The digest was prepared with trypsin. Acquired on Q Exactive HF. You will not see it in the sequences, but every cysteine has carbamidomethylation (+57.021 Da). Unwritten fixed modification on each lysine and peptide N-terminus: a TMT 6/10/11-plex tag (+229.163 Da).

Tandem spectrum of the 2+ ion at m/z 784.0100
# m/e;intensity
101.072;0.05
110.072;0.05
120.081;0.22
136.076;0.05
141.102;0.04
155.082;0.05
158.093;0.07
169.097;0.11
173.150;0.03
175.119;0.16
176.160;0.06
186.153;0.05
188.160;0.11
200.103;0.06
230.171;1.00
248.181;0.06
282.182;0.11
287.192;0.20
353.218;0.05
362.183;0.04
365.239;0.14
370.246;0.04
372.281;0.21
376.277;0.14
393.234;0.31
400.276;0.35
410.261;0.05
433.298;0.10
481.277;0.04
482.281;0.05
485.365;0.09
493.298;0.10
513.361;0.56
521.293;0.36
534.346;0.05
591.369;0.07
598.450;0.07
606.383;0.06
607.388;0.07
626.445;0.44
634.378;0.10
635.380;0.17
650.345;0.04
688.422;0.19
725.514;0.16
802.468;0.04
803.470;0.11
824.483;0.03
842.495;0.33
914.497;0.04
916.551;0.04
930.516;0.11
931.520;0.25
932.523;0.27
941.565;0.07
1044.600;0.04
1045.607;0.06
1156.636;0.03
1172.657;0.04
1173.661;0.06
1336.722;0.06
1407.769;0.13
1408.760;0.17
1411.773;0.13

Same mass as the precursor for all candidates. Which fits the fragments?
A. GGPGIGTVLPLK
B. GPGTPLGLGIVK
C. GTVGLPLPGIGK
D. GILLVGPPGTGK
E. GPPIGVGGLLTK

Candidate D. In terms of matched b and y ions, the counts are 2 for A, 2 for B, 3 for C, 12 for D and 2 for E.

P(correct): 90%
Labelled peaks:
376.277	y_1+
433.298	y_2+
534.346	y_3+
591.369	y_4+
688.422	y_5+
842.495	y_7+
941.565	y_8+
287.192	b_1+
400.276	b_2+
513.361	b_3+
626.445	b_4+
725.514	b_5+
824.483	y_7-H2O+
372.281	a_2+
485.365	a_3+
598.450	a_4+
230.171	tag ion